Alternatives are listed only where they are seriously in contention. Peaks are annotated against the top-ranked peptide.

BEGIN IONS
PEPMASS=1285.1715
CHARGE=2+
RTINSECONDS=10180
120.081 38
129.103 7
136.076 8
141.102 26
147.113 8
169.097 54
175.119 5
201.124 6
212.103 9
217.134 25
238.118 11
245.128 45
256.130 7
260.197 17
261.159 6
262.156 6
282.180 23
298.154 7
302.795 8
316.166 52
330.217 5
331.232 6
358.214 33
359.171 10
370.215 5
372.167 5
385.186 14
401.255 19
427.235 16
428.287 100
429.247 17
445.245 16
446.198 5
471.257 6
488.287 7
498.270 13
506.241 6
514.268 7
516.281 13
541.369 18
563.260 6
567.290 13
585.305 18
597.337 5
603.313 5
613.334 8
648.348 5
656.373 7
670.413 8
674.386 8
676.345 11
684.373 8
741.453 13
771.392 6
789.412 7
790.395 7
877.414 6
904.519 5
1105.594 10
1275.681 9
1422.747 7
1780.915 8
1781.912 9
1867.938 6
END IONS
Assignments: 147.113 y1 +K | 260.197 y2 +I | 331.232 y3 +A | 428.287 y4 +P | 541.369 y5 +L | 670.413 y6 +E | 741.453 y7 +A | 904.519 y8 +Y | 1105.594 y10 +NS | 1275.681 y12 +GI | 1422.747 y13 +F | 1780.915 y16 +PNF | 1867.938 y17 +S | 169.097 b2 +AP | 316.166 b3 +F | 429.247 b4 +L | 516.281 b5 +S | 603.313 b6 +S | 789.412 b8 +VS | 129.103 y1-H2O | 298.154 b3-H2O | 498.270 b5-H2O | 585.305 b6-H2O | 684.373 b7-H2O | 771.392 b8-H2O | 141.102 a2 | 401.255 a4 | 488.287 a5 | 201.124 internal LS | 212.103 internal PN | 217.134 internal PF-CO | 245.128 internal PF | 261.159 internal FL | 282.180 internal LPA | 358.214 internal PFL | 359.171 internal PNF | 445.245 internal PFLS | 506.241 internal PNFF | 563.260 internal PNFFG | 676.345 internal PNFFGI | 120.081 imm F | 136.076 imm Y | 1781.912 y16 isotope
Shortlist:
#1 APFLSSVSPNFFGINSYAELPAIK (very high)
Modifications: none
Calculated mass: 2568.3264 Da
Error: +0.8 ppm
Matched intensity: 82%
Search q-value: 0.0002
From protein: Type VI secretion system contractile sheath large subunit (PMI0748, B4ET60)
Protein positions: 194-217
Precursor neutral mass: 2568.328 Da
Stretches of unproven order: A1-P2, P9-F11, G13-I14, N15-S16

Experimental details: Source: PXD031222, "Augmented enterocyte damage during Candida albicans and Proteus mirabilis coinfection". Species listed for the study: Candida albicans and Proteus mirabilis HI4320. Experimental condition: strain: HI4320; medium: KBM cell culture medium; treatment: none (unconditioned medium); time: 5 h. Peptides were generated by digestion with trypsin. Acquisition instrument: Q Exactive HF.